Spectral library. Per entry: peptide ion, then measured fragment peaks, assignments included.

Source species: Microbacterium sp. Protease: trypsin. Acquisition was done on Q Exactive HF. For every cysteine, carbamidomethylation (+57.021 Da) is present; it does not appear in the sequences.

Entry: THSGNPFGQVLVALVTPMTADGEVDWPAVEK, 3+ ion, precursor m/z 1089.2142
227.10	72	?
229.10	167	internal PM
239.11	148	b2
258.14	229	y2-H2O
268.17	109	internal PAV
276.16	222	y2
284.20	123	internal LVA
298.18	58	internal VTP
312.14	61	internal TPM-H2O
326.17	361	?
330.15	207	internal TPM
375.22	65	y3
397.21	155	internal PAVE
439.18	69	?
446.26	60	y4
497.21	245	b5
516.22	207	internal PMTAD
543.31	999	y5
729.40	534	y6
741.33	58	b7
801.35	53	?
844.42	260	y7
898.37	70	?
916.37	181	?
926.40	220	b9
943.49	72	y8
944.49	106	?
1025.47	312	b10
1103.45	56	?
1117.58	58	?
1129.56	249	y10
1133.45	238	?
1138.57	264	b11
1237.63	303	b12
1238.63	379	b12 M+1
1244.58	229	y11
1279.67	119	?
1308.68	337	b13
1315.62	126	y12
1316.62	148	y12 M+1
1359.55	242	?
1416.63	209	?
1417.67	152	?
1421.76	262	b14
1422.75	264	?
1520.82	211	b15
1521.82	247	b15 M+1
1572.61	60	?
1603.88	61	b16-H2O
1604.85	132	b16-NH3
1605.88	56	?
1621.88	116	b16
1622.87	204	b16 M+1
1623.90	67	?
1627.78	64	?
1644.76	476	y15
1645.76	860	y15 M+1
1745.81	155	y16
1746.81	261	y16 M+1
1769.79	51	?
1797.82	111	?
1798.80	127	?
1844.87	54	y17
1846.85	58	?
Match probability: 0.99

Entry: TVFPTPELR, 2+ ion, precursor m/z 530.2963
74.06	61	a1
84.05	54	E-H2O immonium
84.08	34	?
86.10	488	L/I immonium
101.07	127	?
110.07	109	?
120.08	699	F immonium
128.11	34	?
129.07	30	?
129.10	145	?
136.08	111	?
147.11	36	?
157.13	35	?
171.11	126	internal PT-CO
173.13	999	a2
175.12	276	y1
182.13	89	?
183.11	41	b2-H2O
199.11	156	internal PT
201.12	718	b2
215.14	39	?
217.13	60	internal FP-CO
245.13	38	internal FP
254.15	59	?
288.20	153	y2
302.48	51	?
514.30	289	y4
615.35	180	y5
712.40	597	y6
733.36	38	?
832.43	98	?
859.47	367	y7
Match probability: 0.99

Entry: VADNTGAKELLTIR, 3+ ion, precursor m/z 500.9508
110.07	52	?
112.09	30	R-NH3 immonium
116.07	29	?
120.08	222	?
129.10	447	?
136.08	41	?
141.07	37	internal TG-H2O
143.12	999	a2
157.13	121	?
158.09	32	y1-NH3
159.08	45	internal TG
171.11	430	b2
175.09	40	?
175.12	509	y1
185.06	32	?
185.13	61	?
185.16	30	?
187.07	62	internal AD
188.10	41	internal NT-CO
200.14	35	internal AK
201.12	61	?
204.13	38	?
215.14	55	internal LT
216.10	59	internal NT
230.08	230	internal DN
235.11	464	?
263.10	154	?
273.12	46	internal NTG
288.20	133	y2
301.11	47	internal ADN
302.49	56	?
338.18	54	?
366.14	40	?
370.14	33	?
384.15	33	?
389.25	280	y3
566.29	36	?
615.42	297	y5
667.34	106	?
701.39	54	y13++
738.38	161	?
744.46	511	y6
788.41	35	?
872.56	310	y7
943.59	178	y8
1000.62	355	y9
1101.66	58	y10
Match probability: 0.99